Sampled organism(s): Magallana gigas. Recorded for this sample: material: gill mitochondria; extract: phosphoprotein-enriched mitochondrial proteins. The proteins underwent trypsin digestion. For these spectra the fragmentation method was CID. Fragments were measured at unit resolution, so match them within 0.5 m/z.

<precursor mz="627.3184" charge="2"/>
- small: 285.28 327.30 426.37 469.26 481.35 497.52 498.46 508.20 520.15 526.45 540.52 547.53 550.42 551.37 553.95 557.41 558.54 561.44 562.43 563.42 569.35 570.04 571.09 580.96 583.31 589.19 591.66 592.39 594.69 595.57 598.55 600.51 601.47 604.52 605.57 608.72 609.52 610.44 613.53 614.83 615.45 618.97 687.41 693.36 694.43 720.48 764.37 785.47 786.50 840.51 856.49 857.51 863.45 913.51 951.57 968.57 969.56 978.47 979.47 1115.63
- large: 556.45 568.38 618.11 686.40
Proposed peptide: AAPTQVPANC(+57.02)PK (99%)
Theoretical neutral mass: 1252.6234 Da
Intensity explained: 63%
Cleavages seen: 3 of 11
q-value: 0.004
Measured neutral mass: 1252.622 Da
Order not fixed by the main ion series: P3-Q5, P7-K12
Peaks accounted for: 686.40 is y6 | 785.47 is y7 | 556.45 is y10++ | 469.26 is b5 | 568.38 is b6 | 547.53 is y10-H2O++ | 618.11 is parent-H2O++ | 569.35 is b6 isotope | 687.41 is y6 isotope | 786.50 is y7 isotope